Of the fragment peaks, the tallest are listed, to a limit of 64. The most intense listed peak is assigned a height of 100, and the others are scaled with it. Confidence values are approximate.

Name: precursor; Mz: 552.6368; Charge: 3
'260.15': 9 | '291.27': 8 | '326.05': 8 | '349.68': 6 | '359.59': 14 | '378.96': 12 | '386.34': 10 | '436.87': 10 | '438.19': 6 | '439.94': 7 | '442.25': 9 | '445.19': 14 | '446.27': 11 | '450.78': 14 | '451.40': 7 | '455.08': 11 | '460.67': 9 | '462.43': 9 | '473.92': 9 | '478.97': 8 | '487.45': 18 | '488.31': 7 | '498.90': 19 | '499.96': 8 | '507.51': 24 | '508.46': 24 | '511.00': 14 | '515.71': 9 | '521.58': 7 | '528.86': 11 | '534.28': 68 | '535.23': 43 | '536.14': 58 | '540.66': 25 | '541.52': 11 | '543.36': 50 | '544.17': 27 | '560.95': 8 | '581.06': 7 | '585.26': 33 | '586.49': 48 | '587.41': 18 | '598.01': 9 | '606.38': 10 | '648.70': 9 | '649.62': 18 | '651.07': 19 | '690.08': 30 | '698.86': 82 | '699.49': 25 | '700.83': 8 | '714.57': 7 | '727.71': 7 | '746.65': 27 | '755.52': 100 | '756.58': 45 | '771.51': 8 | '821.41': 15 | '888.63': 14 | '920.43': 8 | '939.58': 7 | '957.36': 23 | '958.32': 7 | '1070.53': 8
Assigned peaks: 260.15 (y2+), 487.45 (y4+), 586.49 (y5+), 699.49 (y6+), 378.96 (y7++), 651.07 (y13++), 700.83 (y14++), 714.57 (b8+), 771.51 (b9+), 386.34 (b9++), 450.78 (b10++), 957.36 (b11+), 1070.53 (b12+), 536.14 (b12++), 585.26 (b13++), 649.62 (b14++), 698.86 (b15++), 755.52 (b16++), 438.19 (b5-NH3+), 939.58 (b11-H2O+), 690.08 (b15-H2O++), 746.65 (b16-H2O++), 488.31 (y4+ isotope), 587.41 (y5+ isotope), 958.32 (b11+ isotope)
Plausible peptides:
#1 QAGVVDSGGEGLVQVLK (confident)
Mods: none; Precursor mass error: -0.3 ppm; Cleavages seen: 11 of 16

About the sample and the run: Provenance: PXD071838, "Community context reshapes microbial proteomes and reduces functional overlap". Protease used: trypsin. Fragmentation was done with CID. The fragment scans are low resolution (about ±0.5 m/z).